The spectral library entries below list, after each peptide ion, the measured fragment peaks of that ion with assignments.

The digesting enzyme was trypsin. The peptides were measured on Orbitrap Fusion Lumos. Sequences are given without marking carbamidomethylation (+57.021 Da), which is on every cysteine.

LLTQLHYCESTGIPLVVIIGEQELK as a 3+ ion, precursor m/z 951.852
129.1017 5 y1-H2O
130.0860 6 y1-NH3
143.1175 5
147.1126 8 y1
183.1488 50 internal IP-CO
199.1801 20 a2
211.1438 81 internal IP
227.1755 11 b2
228.0987 5
240.0967 5 internal EQ-H2O
258.1084 8 internal EQ
260.1960 12 y2
310.2130 84 b3-H2O
315.1276 9 internal GEQ
371.2292 6 y3-H2O
381.2867 11
389.2395 6 y3
409.2800 45 internal PLVV
423.2963 5 internal IPLV
444.1707 12 internal GEQE
494.3682 6
500.2705 6 y4-NH3
517.2964 13 y4
522.3651 28 internal PLVVI
557.2549 17
569.3638 5 b5
635.4484 7 internal PLVVII
646.3417 12 y5
647.3259 5
669.4069 6 y12++
670.3344 12
671.3251 5
678.4265 8 a6
702.3246 7 b12++
703.3618 99 y6
706.4214 26 b6
769.4078 7
807.4068 8 b14++
816.4446 84 y7
869.4865 31 b7
929.5297 78 y8
932.3842 10
948.3855 11
1028.5969 78 y9
1030.5632 6
1078.6058 6
1127.6621 49 y10
1158.5566 18 b9
1159.5385 13
1160.5128 5
1177.4801 5
1227.5756 8 b10-H2O
1240.7421 10 y11
1245.5920 11 b10
1290.5765 6
1310.6212 13
1337.7975 100 y12
1346.6350 6 b11
1367.6356 15
1385.6464 61 b12-H2O
1403.6562 86 b12
1488.7385 18 a13
1516.7383 76 b13
1614.7965 10
Confidence: very strong, 99%

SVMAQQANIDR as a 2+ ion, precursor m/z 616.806
101.0707 8 Q immonium
104.0527 26 M immonium
110.0708 4
114.0909 2
129.1024 6
130.0682 3
130.0861 3
133.0424 4
147.1126 3
158.0922 3 y1-NH3
159.1125 84 a2
169.1330 4
175.0903 12 internal MA-CO
175.1186 33 y1
178.1920 3
187.1074 49 b2
200.1028 10 internal AQ
203.0842 9 internal MA
203.1027 5
217.1367 7
220.1113 3
231.0969 4
239.1138 3
240.0978 5
245.1320 3
249.1238 3
257.1255 4 internal QQ
273.1244 13
288.2023 13
290.1451 12 y2
300.1367 2 b3-H2O
311.1349 4
318.1472 25 b3
328.1599 3 internal AQQ
331.1426 8 internal MAQ
389.1834 5 b4
403.2288 8 y3
417.1550 4
449.7204 2 y8-NH3++
459.2034 3 internal MAQQ
500.2445 3 y4-NH3
517.2719 21 y4
538.2637 2
571.2776 3 y5-NH3
588.3088 52 y5
588.4133 2
590.2599 4
603.2971 3
663.2995 2
685.3137 2
698.3515 4 y6-H2O
699.3435 16 y6-NH3
716.3669 72 y6
809.3879 3
810.3864 5
826.4155 21 y7-H2O
827.3987 23 y7-NH3
844.4235 67 y7
880.4256 4
898.4376 5 y8-NH3
915.4614 100 y8
928.4533 10
1029.4760 7 y9-NH3
1046.5020 82 y9
Confidence: very strong, 99%

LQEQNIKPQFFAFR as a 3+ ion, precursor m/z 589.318
101.0708 2 Q immonium
120.0806 3 F immonium
129.0658 2
129.1021 12
131.1177 12
171.1492 2
175.1189 4 y1
199.1436 3
200.1387 4
208.0965 3
213.0865 2
225.1227 7 b2-NH3
226.1197 3 internal PQ
230.1130 1 internal QE-CO
240.0973 5 internal QE-H2O
241.0800 2
242.1496 11 b2
242.1847 1 internal IK
243.1086 3 internal QN
258.1077 7 internal QE
288.2033 2
305.1607 1 y2-NH3
322.1878 1 y2
337.1132 2
354.1393 10 internal EQN-H2O
369.1377 2
371.1924 1 b3
372.1498 6 internal EQN
393.2236 3 y3
422.2007 1
438.1595 2
439.2279 4
483.1819 4
485.2353 2 internal EQNI
540.2927 7 y4
551.2480 1
568.2785 1
595.2774 1 b5-H2O
596.2692 4 b5-NH3
687.3599 9 y5
738.3564 1 internal PQFFAF
745.3893 1
745.8785 1
769.3903 2
798.3946 2 y6-NH3
815.4199 5 y6
866.4380 11
895.4463 3 y7-NH3
912.4708 100 y7
1022.5526 2
1040.5657 33 y8
1153.6560 5 y9
1163.6390 1
1267.6899 9 y10
1361.7152 2
1378.7313 13 y11-NH3
1395.7539 5 y11
1506.7806 11 y12-H2O
1524.7924 21 y12
1618.8110 2
1634.8412 8 y13-H2O
1635.8260 14 y13-NH3
1652.8546 5 y13
1730.9115 1
Confidence: very strong, 99%

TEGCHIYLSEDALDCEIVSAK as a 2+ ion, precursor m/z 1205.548
110.0711 23 H immonium
129.1020 14 y1-H2O
130.0855 9 y1-NH3
133.0420 8 C(cam) immonium
147.1126 19 y1
218.1493 16 y2
223.1549 14 internal HI-CO
231.0969 9 b2
251.1496 9 internal HI
276.0645 7 internal DC
290.0806 16 internal CE
298.0970 8 internal CH
305.1807 66 y3
314.0964 6 internal SED-H2O
332.1082 7 internal SED
355.1174 16 internal GCH
364.1272 6
403.1599 12 internal CEI
404.2502 37 y4
405.1070 19 internal DCE
448.1477 8 b4
468.2032 10 internal GCHI
494.2005 15
498.2190 6
516.2284 6
517.3306 20 y5
518.1914 16 internal LDCE
557.2127 55 a5
567.1920 13 b5-H2O
585.2071 96 b5
589.2447 7
608.2494 6
626.2719 13
631.2609 19
646.3730 12 y6
653.2775 11 b11++
670.2959 51 a6
680.2777 20 b6-H2O
688.7890 10 b12++
698.2905 100 b6
744.3418 7
806.4047 21 y7
833.3531 21 a7
843.3519 6 b7-H2O
861.3546 67 b7
920.3384 8
921.4420 11 y8
946.4437 7 a8
974.4370 51 b8
1034.5209 10 y9
1061.4647 9 b9
1105.5461 18 y10
1173.5095 6
1220.5919 6 y11
1305.5374 21 b11
1349.6199 9 y12
1376.5698 30 b12
1436.6500 28 y13
1489.6531 13
1489.6680 13 b13
1549.7206 22 y14
1604.6768 22 b14
1712.7797 11 y15
1713.8059 16
Confidence: very strong, 99%

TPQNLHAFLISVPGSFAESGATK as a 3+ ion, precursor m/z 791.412
120.0805 4 F immonium
129.1021 2 y1-H2O
147.1127 2 y1
155.0813 5 internal PG
171.1128 2 a2
178.1903 1
199.1074 2 b2
242.1130 4 internal PGS
248.1600 2 y2
296.1967 3
331.1753 2
361.1887 2
371.1708 2
376.2187 2 y4
389.1816 2 internal PGSF
390.7105 2
432.2252 2
460.2192 2 internal PGSFA
463.2515 10 y5
554.2955 3 b5
574.2864 2 y6-H2O
589.2579 3 internal PGSFAE
590.3030 2 internal PQNLH
592.2944 8 y6
593.8174 2
651.3633 2
661.3409 2 internal PQNLHA
663.3321 11 y7
673.3422 2 b6-H2O
676.2946 2
691.3511 11 b6
762.3873 28 b7
776.3561 2
786.3426 2
804.3524 4
808.4079 4
808.4146 3
810.3958 7 y8
879.4332 2
881.4551 2
881.4625 12 a8
887.3920 2
891.4434 2 b8-H2O
892.4481 3
893.4980 3
897.4308 8 y9
905.3999 3
909.4555 43 b8
921.4922 8
954.4481 15 y10
994.5465 13 a9
1004.5299 13 b9-H2O
1022.5401 39 b9
1033.4926 11 y11-H2O
1051.5027 100 y11
1103.5974 5
1135.6256 6 b10
1150.5696 2 y12
1204.6440 37 b11-H2O
1206.6637 2
1222.6548 7 b11
1237.6125 2 y13
1238.5947 2
1303.7166 4 b12-H2O
Confidence: very strong, 99%